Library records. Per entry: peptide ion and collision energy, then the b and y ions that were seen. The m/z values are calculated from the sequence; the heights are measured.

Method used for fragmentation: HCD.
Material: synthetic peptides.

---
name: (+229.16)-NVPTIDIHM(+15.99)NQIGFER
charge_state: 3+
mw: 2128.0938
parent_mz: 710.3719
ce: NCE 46
moz: [175.119, 226.119, 304.162, 311.171, 344.213, 443.282, 451.230, 508.251, 540.334, 560.322, 621.336, 641.382, 749.394, 754.466, 863.437, 869.493, 982.577]
I: [37, 2, 4, 2, 100, 92, 3, 14, 4, 2, 8, 24, 4, 4, 14, 36, 4]
assignment: ["y1", "y3^2+", "y2", "y5^2+", "b1", "b2", "y3", "y4", "b3", "b8^2+", "y5", "b4", "y6", "b5", "y7", "b6", "b7"]

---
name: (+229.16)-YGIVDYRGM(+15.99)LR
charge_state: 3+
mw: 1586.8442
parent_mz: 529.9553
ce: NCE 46
moz: [175.119, 288.203, 393.234, 406.216, 450.255, 492.260, 548.803, 563.339, 577.314, 648.361, 662.407, 777.434, 940.498]
I: [73, 20, 38, 11, 100, 5, 4, 67, 4, 4, 18, 60, 4]
assignment: ["y1", "y2", "b1", "y6^2+", "b2", "y4", "b7^2+", "b3", "b8^2+", "y5", "b4", "b5", "b6"]

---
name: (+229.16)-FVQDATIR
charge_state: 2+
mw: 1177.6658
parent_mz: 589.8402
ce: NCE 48
moz: [175.119, 288.203, 377.239, 389.251, 460.288, 476.307, 575.315, 604.366, 703.373, 719.393, 790.430, 802.442, 891.477]
I: [100, 12, 68, 6, 67, 43, 5, 18, 5, 67, 13, 4, 3]
assignment: ["y1", "y2", "b1", "y3", "y4", "b2", "y5", "b3", "y6", "b4", "b5", "y7", "b6"]

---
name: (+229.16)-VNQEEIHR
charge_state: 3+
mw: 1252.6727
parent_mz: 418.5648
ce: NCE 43
moz: [156.593, 175.119, 213.135, 277.656, 312.178, 329.239, 425.262, 443.282, 554.305, 571.340, 683.347, 700.383, 829.425]
I: [17, 100, 3, 2, 54, 80, 40, 77, 49, 25, 12, 7, 3]
assignment: ["y2^2+", "y1", "y3^2+", "y4^2+", "y2", "b1", "y3", "b2", "y4", "b3", "y5", "b4", "b5"]

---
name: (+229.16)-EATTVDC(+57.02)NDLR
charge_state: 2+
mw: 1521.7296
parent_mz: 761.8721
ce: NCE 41
moz: [175.119, 288.203, 359.213, 403.230, 430.250, 517.273, 531.298, 632.345, 677.304, 731.414, 792.331, 846.441, 891.399, 992.447, 1006.471, 1093.494, 1120.514, 1164.531, 1235.541]
I: [35, 100, 28, 2, 14, 2, 15, 23, 31, 9, 3, 21, 2, 3, 2, 3, 2, 7, 6]
assignment: ["y1", "y2", "b1", "y3", "b2", "y4", "b3", "b4", "y5", "b5", "y6", "b6", "y7", "y8", "b7", "y9", "b8", "y10", "b9"]

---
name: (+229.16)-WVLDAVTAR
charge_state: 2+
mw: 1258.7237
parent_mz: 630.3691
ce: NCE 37
moz: [175.119, 246.156, 347.204, 416.250, 446.272, 515.318, 517.309, 628.402, 632.336, 743.429, 745.420, 814.466, 844.489, 913.534, 1014.582]
I: [54, 7, 4, 41, 4, 29, 100, 12, 12, 65, 20, 34, 28, 18, 7]
assignment: ["y1", "y2", "y3", "b1", "y4", "b2", "y5", "b3", "y6", "b4", "y7", "b5", "y8", "b6", "b7"]